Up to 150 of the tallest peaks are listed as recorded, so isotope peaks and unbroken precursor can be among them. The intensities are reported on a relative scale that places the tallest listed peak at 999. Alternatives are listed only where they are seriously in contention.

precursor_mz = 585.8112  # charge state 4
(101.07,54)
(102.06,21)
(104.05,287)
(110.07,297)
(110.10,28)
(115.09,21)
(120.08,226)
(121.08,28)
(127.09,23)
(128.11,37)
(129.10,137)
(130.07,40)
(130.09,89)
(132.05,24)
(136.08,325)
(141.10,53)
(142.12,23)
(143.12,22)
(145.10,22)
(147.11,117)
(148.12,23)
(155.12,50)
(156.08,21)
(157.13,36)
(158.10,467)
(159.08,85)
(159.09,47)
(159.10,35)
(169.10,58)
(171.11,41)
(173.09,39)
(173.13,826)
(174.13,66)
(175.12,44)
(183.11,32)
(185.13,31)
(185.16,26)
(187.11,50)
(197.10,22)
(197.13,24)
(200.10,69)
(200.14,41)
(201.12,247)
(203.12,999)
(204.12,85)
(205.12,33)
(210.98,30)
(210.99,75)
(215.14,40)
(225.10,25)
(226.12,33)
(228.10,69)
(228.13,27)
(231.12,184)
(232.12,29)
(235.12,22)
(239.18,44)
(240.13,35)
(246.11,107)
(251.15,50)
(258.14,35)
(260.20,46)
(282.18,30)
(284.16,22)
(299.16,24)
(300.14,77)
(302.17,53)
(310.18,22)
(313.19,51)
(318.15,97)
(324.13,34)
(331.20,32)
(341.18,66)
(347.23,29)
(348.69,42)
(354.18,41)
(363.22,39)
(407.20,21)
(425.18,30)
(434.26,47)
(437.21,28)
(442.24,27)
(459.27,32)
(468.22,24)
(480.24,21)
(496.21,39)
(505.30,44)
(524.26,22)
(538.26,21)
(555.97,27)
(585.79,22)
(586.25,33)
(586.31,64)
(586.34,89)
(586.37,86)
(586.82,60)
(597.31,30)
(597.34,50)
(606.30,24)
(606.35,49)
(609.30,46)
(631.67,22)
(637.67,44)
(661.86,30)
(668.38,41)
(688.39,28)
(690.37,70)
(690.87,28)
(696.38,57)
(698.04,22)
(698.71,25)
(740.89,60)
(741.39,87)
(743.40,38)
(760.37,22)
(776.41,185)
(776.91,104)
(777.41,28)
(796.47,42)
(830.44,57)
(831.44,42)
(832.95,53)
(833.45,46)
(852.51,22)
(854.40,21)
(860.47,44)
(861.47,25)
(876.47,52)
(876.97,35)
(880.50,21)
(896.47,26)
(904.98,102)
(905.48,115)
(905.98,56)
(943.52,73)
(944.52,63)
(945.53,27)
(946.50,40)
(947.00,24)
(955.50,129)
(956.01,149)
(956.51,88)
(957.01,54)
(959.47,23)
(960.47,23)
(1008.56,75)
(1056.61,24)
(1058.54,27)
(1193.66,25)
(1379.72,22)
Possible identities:
* MVSLTGSIATGEHIISHTASSIK: confident
Modifications: none; Monoisotopic mass: 2339.2155 Da; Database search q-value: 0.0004; Source protein: Gamma-aminobutyraldehyde dehydrogenase (patD, P77674); Location: 219-241; Protein's organism: Escherichia coli; Precursor neutral mass: 2339.216 Da; Order taken from the database: M1-V2
Annotation:
* 147.11 = y1 +K
* 260.20 = y2 +I
* 347.23 = y3 +S
* 434.26 = y4 +S
* 505.30 = y5 +A
* 606.35 = y6 +T
* 743.40 = y7 +H
* 830.44 = y8 +S
* 943.52 = y9 +I
* 1056.61 = y10 +I
* 1193.66 = y11 +H
* 597.34 = y11++
* 661.86 = y12++ +E
* 1379.72 = y13 +G
* 690.37 = y13++
* 740.89 = y14++ +T
* 776.41 = y15++ +A
* 832.95 = y16++ +I
* 876.47 = y17++ +S
* 904.98 = y18++ +G
* 955.50 = y19++ +T
* 231.12 = b2 +MV
* 318.15 = b3 +S
* 129.10 = y1-H2O
* 130.09 = y1-NH3
* 407.20 = y8-NH3++
* 946.50 = y19-H2O++
* 300.14 = b3-H2O
* 203.12 = a2
* 145.10 = internal AT-CO
* 157.13 = internal IA-CO
* 159.08 = internal TG
* 169.10 = internal VS-H2O
* 173.09 = internal AT
* 173.13 = internal SL-CO
* 183.11 = internal SL-H2O
* 185.13 = internal IA
* 187.11 = internal VS
* 197.10 = internal SH-CO
* 197.13 = internal LT-H2O
* 201.12 = internal SL
* 215.14 = internal LT
* 225.10 = internal SH
* 228.10 = internal TGS-H2O
* 240.13 = internal GSI-H2O
* 246.11 = internal TGS
* 251.15 = internal HI
* 258.14 = internal GSI
* 284.16 = internal SLT-H2O
* 302.17 = internal SLT
* 324.13 = internal GEH
* 425.18 = internal TGEH
* 437.21 = internal GEHI
* 102.06 = imm(E)
* 104.05 = imm(M)
* 110.07 = imm(H)
* 148.12 = y1 13C
* 174.13 = internal SL-CO 13C
* 204.12 = a2 13C
* 232.12 = b2 13C
* 690.87 = y13++ 13C
* 741.39 = y14++ 13C
* 776.91 = y15++ 13C
* 777.41 = y15++ 13C2
* 831.44 = y8 13C
* 833.45 = y16++ 13C
* 876.97 = y17++ 13C
* 905.48 = y18++ 13C
* 905.98 = y18++ 13C2
* 944.52 = y9 13C
* 945.53 = y9 13C2
* 947.00 = y19-H2O++ 13C
* 956.01 = y19++ 13C
* 956.51 = y19++ 13C2
* 957.01 = y19++ 13C3

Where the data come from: In terms of species, the sample is from Escherichia coli. Recorded for this sample: strain: K-12 BW25113; material: cell lysate (soluble high molecular weight proteome); treatment: crosslinked with disuccinimidyl suberate; extract: SEC fractions pooled, SCX and hSAX fractionation; fraction: SCX 18, hSAX 10. Enzyme: trypsin. Tandem mass spectra were obtained on Q Exactive.